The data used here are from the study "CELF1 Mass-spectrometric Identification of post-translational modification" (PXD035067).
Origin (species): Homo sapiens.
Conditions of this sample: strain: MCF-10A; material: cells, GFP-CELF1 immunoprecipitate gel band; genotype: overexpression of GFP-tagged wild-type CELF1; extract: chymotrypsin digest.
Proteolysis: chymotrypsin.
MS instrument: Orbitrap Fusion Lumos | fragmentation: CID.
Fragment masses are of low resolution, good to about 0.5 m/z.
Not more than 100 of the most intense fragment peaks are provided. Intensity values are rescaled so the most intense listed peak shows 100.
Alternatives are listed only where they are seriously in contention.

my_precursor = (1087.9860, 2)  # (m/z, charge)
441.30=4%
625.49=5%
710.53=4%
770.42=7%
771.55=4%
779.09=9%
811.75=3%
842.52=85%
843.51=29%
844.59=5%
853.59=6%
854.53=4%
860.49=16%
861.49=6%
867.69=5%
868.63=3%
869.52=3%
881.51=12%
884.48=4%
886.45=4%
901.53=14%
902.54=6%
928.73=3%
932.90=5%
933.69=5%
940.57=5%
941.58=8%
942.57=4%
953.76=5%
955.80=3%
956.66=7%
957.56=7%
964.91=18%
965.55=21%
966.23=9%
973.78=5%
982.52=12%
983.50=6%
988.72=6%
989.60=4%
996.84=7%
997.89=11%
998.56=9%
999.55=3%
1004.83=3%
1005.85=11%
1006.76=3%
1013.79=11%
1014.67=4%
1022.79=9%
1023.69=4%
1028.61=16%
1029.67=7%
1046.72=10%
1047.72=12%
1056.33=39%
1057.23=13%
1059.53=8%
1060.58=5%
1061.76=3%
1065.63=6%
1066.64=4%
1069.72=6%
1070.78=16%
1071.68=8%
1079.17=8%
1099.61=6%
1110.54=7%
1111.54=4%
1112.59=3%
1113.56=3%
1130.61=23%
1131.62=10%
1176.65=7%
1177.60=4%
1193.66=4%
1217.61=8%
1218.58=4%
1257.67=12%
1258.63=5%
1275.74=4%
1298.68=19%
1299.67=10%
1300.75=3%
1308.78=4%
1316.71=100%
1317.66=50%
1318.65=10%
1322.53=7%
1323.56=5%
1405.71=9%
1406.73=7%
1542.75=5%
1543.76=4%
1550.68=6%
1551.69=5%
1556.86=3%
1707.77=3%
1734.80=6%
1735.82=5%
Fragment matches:
441.30  y3 +KM(ox)F
625.49  y5 +AI
853.59  y7 +LD
1065.63  y9 +PD
1193.66  y10 +Q
1405.71  y12 +PD
1542.75  y13 +H
964.91  y17^2+
1022.79  y18^2+ +N(deam)
770.42  b7
982.52  b9 +PD
1110.54  b10 +Q
1322.53  b12 +PD
1550.68  b14 +LD
1734.80  b16 +AI
1176.65  y10-NH3
771.55  b7 iso1
854.53  y7 iso1
983.50  b9 iso1
1066.64  y9 iso1
1111.54  b10 iso1
1177.60  y10-NH3 iso1
1323.56  b12 iso1
1406.73  y12 iso1
1543.76  y13 iso1
1551.69  b14 iso1
1735.82  b16 iso1
Ranking:
1. MN(deam)GTLDHPDQPDLDAIKM(ox)F: moderate, 80%
2. none of these: very weak, 20%
Observed mass: 2173.957 Da